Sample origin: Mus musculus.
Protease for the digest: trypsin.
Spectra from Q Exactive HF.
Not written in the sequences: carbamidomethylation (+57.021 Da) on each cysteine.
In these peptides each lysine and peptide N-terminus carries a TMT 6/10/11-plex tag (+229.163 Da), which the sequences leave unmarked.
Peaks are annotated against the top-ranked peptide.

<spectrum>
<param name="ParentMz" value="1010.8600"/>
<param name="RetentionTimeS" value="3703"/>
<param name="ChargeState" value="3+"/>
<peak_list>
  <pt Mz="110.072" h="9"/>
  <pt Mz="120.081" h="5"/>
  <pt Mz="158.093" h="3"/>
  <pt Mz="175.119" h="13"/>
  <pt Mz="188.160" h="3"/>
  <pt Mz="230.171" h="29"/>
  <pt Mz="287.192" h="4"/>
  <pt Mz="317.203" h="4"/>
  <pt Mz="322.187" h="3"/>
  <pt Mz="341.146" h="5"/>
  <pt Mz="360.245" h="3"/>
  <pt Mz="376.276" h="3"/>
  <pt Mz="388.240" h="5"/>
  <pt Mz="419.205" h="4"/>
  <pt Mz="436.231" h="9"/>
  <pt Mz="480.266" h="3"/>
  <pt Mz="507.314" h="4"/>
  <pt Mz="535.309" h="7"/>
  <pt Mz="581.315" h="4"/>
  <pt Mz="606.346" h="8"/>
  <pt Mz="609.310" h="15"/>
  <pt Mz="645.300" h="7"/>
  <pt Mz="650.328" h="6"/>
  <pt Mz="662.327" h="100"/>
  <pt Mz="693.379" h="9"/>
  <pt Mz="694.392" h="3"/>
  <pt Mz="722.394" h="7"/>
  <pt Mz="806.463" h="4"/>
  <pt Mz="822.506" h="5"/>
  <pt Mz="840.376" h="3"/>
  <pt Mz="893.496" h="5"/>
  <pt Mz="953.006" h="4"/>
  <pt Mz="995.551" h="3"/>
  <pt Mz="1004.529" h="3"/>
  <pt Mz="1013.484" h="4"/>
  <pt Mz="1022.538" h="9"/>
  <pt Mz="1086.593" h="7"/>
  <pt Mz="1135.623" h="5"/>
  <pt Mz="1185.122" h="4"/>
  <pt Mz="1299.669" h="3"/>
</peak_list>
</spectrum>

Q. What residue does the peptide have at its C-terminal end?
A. Arginine (R)

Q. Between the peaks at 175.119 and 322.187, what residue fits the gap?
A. The gap equals 147.068 and corresponds to phenylalanine (F), which has a residue mass of 147.068.

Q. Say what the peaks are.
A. Imm-H (110.072) | Imm-F (120.081) | y1-NH3 (158.093) | y1 (175.119) | tag ion (230.171) | b1 (287.192) | y2 (322.187) | internal PEN (341.146) | a2 (360.245) | b2 (388.240) | y3-NH3 (419.205) | y3 (436.231) | a3 (507.314) | b3 (535.309) | b4 (606.346) | y5-NH3 (645.300) | y5 (662.327) | b5 (693.379) | b6 (806.463) | b7 (893.496) | b13++ (953.006) | b8-H2O (1004.529) | y8 (1013.484) | b8 (1022.538) | b9 (1135.623) | b17++ (1185.122)

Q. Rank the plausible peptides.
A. GTFASLSELHCDKLHVDPENFR
Estimated confidence: confident, 99%
Runners-up: none

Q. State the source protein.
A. Hemoglobin subunit beta-2 (Hbb-b2, P02089), residues 84 to 105; it is shared, with other genes numbering 5.